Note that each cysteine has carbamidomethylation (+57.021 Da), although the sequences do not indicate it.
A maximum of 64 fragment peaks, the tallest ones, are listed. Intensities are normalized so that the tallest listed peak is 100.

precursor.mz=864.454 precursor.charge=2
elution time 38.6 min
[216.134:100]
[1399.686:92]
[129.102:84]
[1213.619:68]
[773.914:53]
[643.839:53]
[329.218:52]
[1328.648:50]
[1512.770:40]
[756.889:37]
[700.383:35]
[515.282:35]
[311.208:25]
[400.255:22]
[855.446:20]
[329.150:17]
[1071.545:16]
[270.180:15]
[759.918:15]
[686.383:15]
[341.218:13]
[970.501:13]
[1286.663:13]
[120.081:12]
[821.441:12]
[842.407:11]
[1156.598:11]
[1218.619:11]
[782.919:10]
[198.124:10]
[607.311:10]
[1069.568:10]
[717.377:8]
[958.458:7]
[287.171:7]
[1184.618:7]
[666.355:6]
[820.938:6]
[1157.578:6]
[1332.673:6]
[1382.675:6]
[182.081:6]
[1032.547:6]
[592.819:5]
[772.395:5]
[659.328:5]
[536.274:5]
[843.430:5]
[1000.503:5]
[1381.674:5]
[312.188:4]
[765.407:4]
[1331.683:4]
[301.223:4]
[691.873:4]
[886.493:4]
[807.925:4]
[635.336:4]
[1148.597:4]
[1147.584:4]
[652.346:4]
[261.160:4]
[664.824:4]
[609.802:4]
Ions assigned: 182.081: y_1 +Y | 329.150: y_2 +F | 842.407: y_6 | 970.501: y_7 +K | 1069.568: y_8 +V | 1156.598: y_9 +S | 1213.619: y_10 +G | 607.311: y_10++ | 1328.648: y_11 +D | 664.824: y_11++ | 1399.686: y_12 +A | 1512.770: y_13 +I | 756.889: y_13++ | 820.938: y_14++ +K | 216.134: b_2 +SK | 329.218: b_3 +I | 400.255: b_4 +A | 515.282: b_5 +D | 886.493: b_9 | 1286.663: b_12 +RED | 643.839: b_12++ | 700.383: b_13++ +I | 773.914: b_14++ +F | 1381.674: y_12-H2O | 198.124: b_2-H2O | 311.208: b_3-H2O | 312.188: b_3-NH3 | 691.873: b_13-NH3++ | 765.407: b_14-NH3++ | 301.223: a_3 | 855.446: precursor-H2O++ | 261.160: int(IF) | 120.081: immonium F | 821.441: y_14++ M+1 | 1382.675: y_12-H2O M+1
Best match: SKIADGSVKREDIFY (very strong)
Modifications: none; Chemical formula: C77H122N20O25; Monoisotopic mass: 1726.8890 Da; Bond coverage: 12 of 14; Neutral mass: 1726.893 Da; Residues the ladder does not order: R10-D12

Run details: The sample is from Homo sapiens. Ion dissociation was performed by HCD.